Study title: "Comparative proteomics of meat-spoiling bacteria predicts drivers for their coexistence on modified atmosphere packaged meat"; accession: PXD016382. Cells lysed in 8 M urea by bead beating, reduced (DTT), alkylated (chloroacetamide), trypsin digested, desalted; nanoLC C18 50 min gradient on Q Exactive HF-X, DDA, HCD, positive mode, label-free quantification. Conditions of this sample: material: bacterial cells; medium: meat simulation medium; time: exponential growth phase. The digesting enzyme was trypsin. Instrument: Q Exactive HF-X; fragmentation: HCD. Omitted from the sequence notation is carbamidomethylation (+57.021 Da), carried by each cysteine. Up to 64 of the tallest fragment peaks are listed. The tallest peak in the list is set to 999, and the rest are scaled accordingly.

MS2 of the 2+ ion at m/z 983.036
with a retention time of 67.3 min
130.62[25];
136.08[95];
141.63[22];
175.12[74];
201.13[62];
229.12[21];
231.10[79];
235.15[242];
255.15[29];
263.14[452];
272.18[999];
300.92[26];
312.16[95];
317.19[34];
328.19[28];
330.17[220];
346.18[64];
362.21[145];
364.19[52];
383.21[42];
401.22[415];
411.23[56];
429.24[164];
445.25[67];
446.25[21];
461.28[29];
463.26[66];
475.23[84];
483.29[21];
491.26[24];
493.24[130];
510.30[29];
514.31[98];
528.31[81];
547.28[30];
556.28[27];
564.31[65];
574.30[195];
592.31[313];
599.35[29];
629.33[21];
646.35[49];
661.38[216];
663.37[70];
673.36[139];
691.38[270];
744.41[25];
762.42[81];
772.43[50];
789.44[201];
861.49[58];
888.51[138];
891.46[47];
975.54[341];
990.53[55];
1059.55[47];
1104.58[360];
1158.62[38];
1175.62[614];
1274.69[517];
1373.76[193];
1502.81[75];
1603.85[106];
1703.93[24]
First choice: VYVTEVVAESVQFLEPR (confidence 99%)
Mods: none | Share of listed intensity explained: 89% | Source protein: Single-stranded DNA-binding protein (ssbA, A0A1D2M051) | Position in protein: 90-106
Identified fragments:
mz,ion
175.12,y1
272.18,y2
401.22,y3
514.31,y4
661.38,y5
789.44,y6
888.51,y7
975.54,y8
1104.58,y9
1175.62,y10
1274.69,y11
1373.76,y12
1502.81,y13
1603.85,y14
263.14,b2
362.21,b3
463.26,b4
592.31,b5
691.38,b6
990.53,b9
255.15,y2-NH3
383.21,y3-H2O
445.25,b4-H2O
574.30,b5-H2O
673.36,b6-H2O
772.43,b7-H2O
1059.55,b10-H2O
1158.62,b11-H2O
235.15,a2
564.31,a5
201.13,int VT
229.12,int EV
231.10,int TE
312.16,int VTE-H2O
328.19,int EVV
330.17,int VTE
346.18,int YVT-H2O
364.19,int YVT
429.24,int VTEV
493.24,int YVTE
136.08,imm Y